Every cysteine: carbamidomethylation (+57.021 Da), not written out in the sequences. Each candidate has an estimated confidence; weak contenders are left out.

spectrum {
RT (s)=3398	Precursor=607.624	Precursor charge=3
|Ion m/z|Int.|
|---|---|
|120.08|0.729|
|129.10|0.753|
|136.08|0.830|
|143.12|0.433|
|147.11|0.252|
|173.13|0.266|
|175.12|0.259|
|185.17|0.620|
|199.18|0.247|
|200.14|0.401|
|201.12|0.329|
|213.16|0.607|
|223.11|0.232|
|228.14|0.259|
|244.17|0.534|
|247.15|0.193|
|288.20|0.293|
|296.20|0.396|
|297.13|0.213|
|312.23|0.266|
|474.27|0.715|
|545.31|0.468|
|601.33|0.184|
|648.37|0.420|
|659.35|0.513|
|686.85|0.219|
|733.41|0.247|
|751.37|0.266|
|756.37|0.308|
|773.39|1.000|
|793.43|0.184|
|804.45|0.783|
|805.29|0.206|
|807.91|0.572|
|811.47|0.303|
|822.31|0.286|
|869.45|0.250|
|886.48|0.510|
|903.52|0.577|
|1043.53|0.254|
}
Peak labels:
* 120.08 = F immonium
* 175.12 = y1
* 288.20 = y2
* 474.27 = y4
* 545.31 = y5
* 659.35 = y6
* 756.37 = y7-NH3
* 773.39 = y7
* 805.29 = b7-NH3
* 822.31 = b7
* 869.45 = y8-NH3
* 886.48 = y8
First choice: FDDNACVLLNNAGEIR - 75%; or FDDNACVLLNNAGELR - 20%
Observed mass: 1819.850 Da

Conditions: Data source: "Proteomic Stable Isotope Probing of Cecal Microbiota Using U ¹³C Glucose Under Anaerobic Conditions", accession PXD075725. Proteins extracted from anaerobic cultures, FASP trypsin digestion (30 kDa filters), desalted; 1 µg peptides on XSelect CSH C18 nanoLC, 90 min gradient, Orbitrap Fusion DDA, HCD MS2 at 30,000 resolution, 5 m/z isolation window. The sample: organism: mouse cecal microbiota; treatment: 100% U-13C glucose labelling; medium: deoxygenated M9 medium with 0.3 g/L sodium thioglycolate; setting: anaerobic incubation. The proteins underwent trypsin digestion. The fragmentation method was HCD, and the measurements were made on Orbitrap Fusion Lumos.